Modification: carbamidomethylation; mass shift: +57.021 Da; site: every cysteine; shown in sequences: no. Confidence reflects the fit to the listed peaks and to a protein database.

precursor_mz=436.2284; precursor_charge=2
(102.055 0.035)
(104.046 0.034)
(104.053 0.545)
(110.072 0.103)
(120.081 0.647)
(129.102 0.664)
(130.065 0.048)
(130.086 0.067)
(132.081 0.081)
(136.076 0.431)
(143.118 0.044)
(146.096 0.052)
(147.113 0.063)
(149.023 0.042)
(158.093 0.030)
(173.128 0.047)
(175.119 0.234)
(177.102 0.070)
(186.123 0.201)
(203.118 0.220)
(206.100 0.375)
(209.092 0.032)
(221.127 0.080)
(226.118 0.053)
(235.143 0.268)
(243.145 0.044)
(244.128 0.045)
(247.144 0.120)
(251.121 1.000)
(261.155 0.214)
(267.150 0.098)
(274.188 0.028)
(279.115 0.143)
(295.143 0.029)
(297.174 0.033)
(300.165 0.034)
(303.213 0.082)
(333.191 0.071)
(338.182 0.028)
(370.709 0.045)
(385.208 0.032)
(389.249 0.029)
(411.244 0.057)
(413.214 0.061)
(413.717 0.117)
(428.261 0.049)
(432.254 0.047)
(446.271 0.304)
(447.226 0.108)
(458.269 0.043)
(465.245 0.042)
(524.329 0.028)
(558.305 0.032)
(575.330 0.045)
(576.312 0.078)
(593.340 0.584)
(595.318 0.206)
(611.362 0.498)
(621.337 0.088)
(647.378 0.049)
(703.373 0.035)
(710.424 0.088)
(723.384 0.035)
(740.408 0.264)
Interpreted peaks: 147.11 is y1 +K; 261.16 is y2 +N; 389.25 is y3 +K; 446.27 is y4 +G; 593.34 is y5 +F; 297.17 is y5 2+; 740.41 is y6 +F; 370.71 is y6 2+; 279.12 is b2 +MF; 129.10 is y1-H2O; 130.09 is y1-NH3; 243.15 is y2-H2O; 244.13 is y2-NH3; 428.26 is y4-H2O; 576.31 is y5-NH3; 723.38 is y6-NH3; 251.12 is a2; 186.12 is internal GK; 267.15 is internal FF-CO; 295.14 is internal FF; 300.17 is internal GKN; 333.19 is internal FGK; 104.05 is M immonium; 120.08 is F immonium
Interpretation: MFFGKNK, probability 0.99
Elemental formula: C41H62N10O9S
Precursor error: +0.1 ppm
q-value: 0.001
Source protein: mRNA turnover protein 4 homolog (MRTO4, Q9UKD2)
Protein positions: 65-71
Organism: Homo sapiens
Order not fixed by the main ion series: none

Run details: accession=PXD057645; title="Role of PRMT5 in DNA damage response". Taxonomy: Homo sapiens. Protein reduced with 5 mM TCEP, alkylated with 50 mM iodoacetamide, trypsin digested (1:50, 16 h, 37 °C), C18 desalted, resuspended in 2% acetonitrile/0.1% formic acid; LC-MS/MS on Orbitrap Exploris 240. Digest: trypsin. Which instrument and fragmentation? Orbitrap Exploris 240 and HCD.